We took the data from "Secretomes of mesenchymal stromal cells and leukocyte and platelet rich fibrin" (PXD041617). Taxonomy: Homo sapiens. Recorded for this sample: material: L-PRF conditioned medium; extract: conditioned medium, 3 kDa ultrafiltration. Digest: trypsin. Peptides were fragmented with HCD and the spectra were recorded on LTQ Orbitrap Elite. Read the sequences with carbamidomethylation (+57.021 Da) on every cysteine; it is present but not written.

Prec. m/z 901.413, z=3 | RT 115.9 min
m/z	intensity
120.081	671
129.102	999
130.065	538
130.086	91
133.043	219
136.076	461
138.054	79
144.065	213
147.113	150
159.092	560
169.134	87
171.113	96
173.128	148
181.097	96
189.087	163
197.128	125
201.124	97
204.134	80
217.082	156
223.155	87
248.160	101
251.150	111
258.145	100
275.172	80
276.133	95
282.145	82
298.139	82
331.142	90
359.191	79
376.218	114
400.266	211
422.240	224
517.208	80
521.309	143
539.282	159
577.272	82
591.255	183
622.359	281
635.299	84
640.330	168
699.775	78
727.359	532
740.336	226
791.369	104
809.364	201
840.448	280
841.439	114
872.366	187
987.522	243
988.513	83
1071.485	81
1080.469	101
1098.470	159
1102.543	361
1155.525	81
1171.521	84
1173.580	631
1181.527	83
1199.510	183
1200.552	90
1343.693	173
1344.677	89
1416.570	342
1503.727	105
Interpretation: ERFGSYCPTTCGIADFLSTYQTK (99%)
Mods: only the fixed ones; Theoretical neutral mass: 2701.2152 Da; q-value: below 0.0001; Measured neutral mass: 2701.217 Da; Peptide ends: one end was not made by the enzyme; Residues whose order the peaks leave open: E1-S5, C7-T9
Annotated peaks: {"129.102": "y(1)-H2O", "120.081": "imm F", "1173.580": "y(10)", "727.359": "y(6)", "136.076": "imm Y", "1102.543": "y(9)", "1416.570": "b(12)", "840.448": "y(7)", "987.522": "y(8)", "740.336": "b(6)", "133.043": "imm C(cam)", "1199.510": "b(10)", "591.255": "b(10)-H2O++", "1343.693": "y(12)", "640.330": "y(5)", "189.087": "int(ST)", "1098.470": "b(9)", "539.282": "y(4)", "147.113": "y(1)", "173.128": "int(LS-CO)", "376.218": "y(3)", "1503.727": "y(13)", "1080.469": "b(9)-H2O", "248.160": "y(2)", "201.124": "int(LS)", "171.113": "int(GI)", "130.086": "y(1)-NH3", "331.142": "int(CGI)", "1171.521": "a(10)", "577.272": "b(5)", "517.208": "int(PTTCG)", "359.191": "y(3)-NH3", "699.775": "b(12)-H2O++"}